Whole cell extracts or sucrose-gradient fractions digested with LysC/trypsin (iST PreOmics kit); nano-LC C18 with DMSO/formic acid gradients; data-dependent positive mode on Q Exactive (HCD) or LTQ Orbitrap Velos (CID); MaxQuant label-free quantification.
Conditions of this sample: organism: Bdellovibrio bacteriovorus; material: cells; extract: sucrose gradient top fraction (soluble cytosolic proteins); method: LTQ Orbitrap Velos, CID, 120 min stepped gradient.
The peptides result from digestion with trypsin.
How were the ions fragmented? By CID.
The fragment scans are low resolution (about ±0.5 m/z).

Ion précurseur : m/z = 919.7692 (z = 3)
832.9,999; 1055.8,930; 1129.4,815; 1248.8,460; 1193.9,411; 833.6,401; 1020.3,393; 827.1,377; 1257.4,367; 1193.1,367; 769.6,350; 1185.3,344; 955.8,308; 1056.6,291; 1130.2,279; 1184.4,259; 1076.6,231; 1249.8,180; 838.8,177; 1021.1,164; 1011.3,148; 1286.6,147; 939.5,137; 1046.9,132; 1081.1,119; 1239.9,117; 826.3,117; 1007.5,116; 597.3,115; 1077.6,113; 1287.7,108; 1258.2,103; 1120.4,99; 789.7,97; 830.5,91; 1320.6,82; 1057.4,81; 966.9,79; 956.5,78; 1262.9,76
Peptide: MIQQFAELSGDHNPIHLNDEYASK
Estimated confidence: 99%
Molecular formula: C120H181N33O40S
Matched intensity: 54%
Bonds covered: 14 of 23
Source protein: Protein dehydratase (B9G79_14660, A0A1Z3NB62)
Protein positions: 21-44
Protein's organism: Bdellovibrio bacteriovorus
Precursor neutral mass: 2756.286 Da
Residues whose order the peaks leave open: M1-I2, L8-G10, H12-N13, P14-I15, N18-D19, E20-A22, S23-K24
Matched peaks:
597.3: y5
769.6: y13 2+
826.3: y7
827.1: y14 2+
830.5: b7-H2O
838.8: y22 3+
939.5: y8
955.8: y17 2+
966.9: b17 2+
1011.3: y18-H2O 2+
1020.3: y18 2+
1055.8: y19 2+
1076.6: y9
1077.6: y9 M+1
1081.1: b19 2+
1129.4: y20 2+
1193.1: y21 2+
1257.4: y22 2+
1262.9: b22 2+
1286.6: y11
1287.7: y11 M+1